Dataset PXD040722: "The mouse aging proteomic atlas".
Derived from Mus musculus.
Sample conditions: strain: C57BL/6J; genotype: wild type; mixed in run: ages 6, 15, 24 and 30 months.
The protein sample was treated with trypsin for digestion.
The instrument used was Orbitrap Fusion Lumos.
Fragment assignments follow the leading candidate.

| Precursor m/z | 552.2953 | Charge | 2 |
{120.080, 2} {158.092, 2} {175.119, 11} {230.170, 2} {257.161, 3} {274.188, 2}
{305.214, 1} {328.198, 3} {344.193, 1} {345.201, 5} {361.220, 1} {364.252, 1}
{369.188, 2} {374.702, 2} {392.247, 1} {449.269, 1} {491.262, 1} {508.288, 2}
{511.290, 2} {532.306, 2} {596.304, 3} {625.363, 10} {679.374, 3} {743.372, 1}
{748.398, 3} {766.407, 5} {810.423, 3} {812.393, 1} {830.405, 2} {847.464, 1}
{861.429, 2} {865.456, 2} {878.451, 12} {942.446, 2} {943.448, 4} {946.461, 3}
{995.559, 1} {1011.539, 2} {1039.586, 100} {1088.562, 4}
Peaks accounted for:
175.119	y1
274.188	y2
361.220	y3
508.288	y4
392.247	b1
449.269	b2
596.304	b3
743.372	b4
830.405	b5
158.092	y1-NH3
257.161	y2-NH3
344.193	y3-NH3
491.262	y4-NH3
532.306	b3-CH4SO
679.374	b4-CH4SO
766.407	b5-CH4SO
812.393	b5-H2O
364.252	a1
120.080	Imm-F
305.214	tag ion
Shortlist: {"[+304.2071]-SGM[+15.9949]FSVR": "99%"}
Modifications: a TMTpro tag on the N-terminus and oxidation on M3
Molecular formula: C41[13C]7H79N11[15N]2O14S
Precursor error: -0.5 ppm
Bond coverage: 6 of 6
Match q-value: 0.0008
Protein: Very-long-chain (3R)-3-hydroxyacyl-CoA dehydratase 1 (Hacd1, Q9QY80)
Position in protein: 224-230
Taxon: Mus musculus
Precursor neutral mass: 1102.576 Da